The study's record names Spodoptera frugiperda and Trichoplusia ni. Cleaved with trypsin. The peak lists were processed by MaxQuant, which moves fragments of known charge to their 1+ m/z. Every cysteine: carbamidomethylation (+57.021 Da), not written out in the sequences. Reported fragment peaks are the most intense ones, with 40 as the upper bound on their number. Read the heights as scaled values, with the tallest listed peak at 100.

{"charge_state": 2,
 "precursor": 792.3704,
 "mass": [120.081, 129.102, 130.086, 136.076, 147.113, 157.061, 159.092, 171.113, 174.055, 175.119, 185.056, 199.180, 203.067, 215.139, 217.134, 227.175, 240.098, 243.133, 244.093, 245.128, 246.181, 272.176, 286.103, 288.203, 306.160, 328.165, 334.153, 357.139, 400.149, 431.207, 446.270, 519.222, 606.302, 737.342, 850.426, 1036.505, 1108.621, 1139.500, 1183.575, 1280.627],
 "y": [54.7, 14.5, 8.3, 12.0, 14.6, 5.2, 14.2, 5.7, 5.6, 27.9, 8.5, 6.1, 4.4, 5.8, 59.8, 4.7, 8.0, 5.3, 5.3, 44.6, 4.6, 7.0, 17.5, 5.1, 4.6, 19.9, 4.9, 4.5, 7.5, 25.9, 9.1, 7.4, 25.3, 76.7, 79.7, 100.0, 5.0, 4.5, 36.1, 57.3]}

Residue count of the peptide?
13 residues long.

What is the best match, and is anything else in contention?
1. DSTPFWIMCSALR: almost certain

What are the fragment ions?
175.119 (y1 +R); 288.203 (y2 +L); 446.270 (y4 +SA); 606.302 (y5 +C); 737.342 (y6 +M); 850.426 (y7 +I); 1036.505 (y8 +W); 1183.575 (y9 +F); 1280.627 (y10 +P); 203.067 (b2 +DS); 185.056 (b2-H2O); 286.103 (b3-H2O); 217.134 (PF-CO internal); 245.128 (PF internal); 306.160 (FW-CO internal); 334.153 (FW internal); 431.207 (PFW internal); 120.081 (imm. F); 159.092 (imm. W)

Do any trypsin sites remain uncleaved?
No missed sites.

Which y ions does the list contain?
y1, y2, y4, y5, y6, y7, y8, y9 and y10.